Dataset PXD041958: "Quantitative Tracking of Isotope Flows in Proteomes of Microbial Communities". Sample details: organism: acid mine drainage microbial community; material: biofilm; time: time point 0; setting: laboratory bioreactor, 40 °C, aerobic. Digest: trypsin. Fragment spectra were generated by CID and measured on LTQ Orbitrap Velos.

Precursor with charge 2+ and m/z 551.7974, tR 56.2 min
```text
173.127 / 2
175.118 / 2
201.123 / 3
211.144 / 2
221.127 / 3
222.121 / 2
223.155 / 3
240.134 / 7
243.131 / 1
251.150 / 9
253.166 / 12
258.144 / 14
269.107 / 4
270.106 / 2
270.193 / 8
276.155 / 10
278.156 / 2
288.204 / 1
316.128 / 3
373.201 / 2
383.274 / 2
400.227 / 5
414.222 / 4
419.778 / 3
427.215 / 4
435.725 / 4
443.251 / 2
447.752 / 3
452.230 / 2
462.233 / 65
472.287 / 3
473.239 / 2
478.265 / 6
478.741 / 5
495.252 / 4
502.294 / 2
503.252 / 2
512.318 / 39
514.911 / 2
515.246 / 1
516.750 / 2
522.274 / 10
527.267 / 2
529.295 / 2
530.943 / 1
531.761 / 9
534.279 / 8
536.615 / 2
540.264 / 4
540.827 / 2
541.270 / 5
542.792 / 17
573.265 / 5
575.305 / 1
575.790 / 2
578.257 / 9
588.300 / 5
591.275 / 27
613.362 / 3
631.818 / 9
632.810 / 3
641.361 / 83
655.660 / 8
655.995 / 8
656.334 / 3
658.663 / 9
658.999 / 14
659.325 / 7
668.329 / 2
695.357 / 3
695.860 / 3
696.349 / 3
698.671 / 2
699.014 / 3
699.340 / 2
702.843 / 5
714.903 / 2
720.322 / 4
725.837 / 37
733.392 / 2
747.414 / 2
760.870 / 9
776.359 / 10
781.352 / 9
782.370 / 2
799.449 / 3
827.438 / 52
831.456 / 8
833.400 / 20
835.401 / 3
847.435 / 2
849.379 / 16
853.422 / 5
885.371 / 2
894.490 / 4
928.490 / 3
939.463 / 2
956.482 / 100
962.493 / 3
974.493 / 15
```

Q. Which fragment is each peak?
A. 276.155 [y2], 462.233 [y3], 591.275 [y4], 720.322 [y5], 833.400 [y6], 495.252 [y7++], 270.193 [b2], 383.274 [b3], 512.318 [b4], 641.361 [b5], 827.438 [b6], 414.222 [b6++], 956.482 [b7], 478.741 [b7++], 258.144 [y2-H2O], 573.265 [y4-H2O], 253.166 [b2-NH3], 939.463 [b7-NH3], 613.362 [a5], 799.449 [a6], 928.490 [a7], 542.792 [precursor-H2O++], 243.131 [internal LE], 316.128 [internal EW]

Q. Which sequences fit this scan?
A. IRLEEWEK 0.99

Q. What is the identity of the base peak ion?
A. You are looking at b7 at m/z 956.482, which corresponds to the first 7 residues (IRLEEWE), charge 1+.